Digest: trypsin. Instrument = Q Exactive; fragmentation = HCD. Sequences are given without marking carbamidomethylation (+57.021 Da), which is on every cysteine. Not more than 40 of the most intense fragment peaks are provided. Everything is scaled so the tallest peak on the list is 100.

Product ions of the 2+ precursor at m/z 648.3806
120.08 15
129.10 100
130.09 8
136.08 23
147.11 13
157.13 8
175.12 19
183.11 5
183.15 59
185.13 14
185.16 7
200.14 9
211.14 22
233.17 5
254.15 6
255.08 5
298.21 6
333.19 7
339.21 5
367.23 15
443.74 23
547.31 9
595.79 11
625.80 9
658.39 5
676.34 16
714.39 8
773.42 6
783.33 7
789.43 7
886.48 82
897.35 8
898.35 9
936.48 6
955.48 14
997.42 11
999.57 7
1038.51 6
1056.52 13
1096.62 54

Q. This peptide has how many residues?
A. Length: 11 residues.

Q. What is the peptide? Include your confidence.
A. AKPLPIECIVR, 99%

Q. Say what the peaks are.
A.
886.48	y7+
1096.62	y9+
443.74	y7++
175.12	y1+
676.34	y5+
200.14	b2+
547.31	y4+
789.43	y6+
999.57	y8+
183.11	b2-NH3+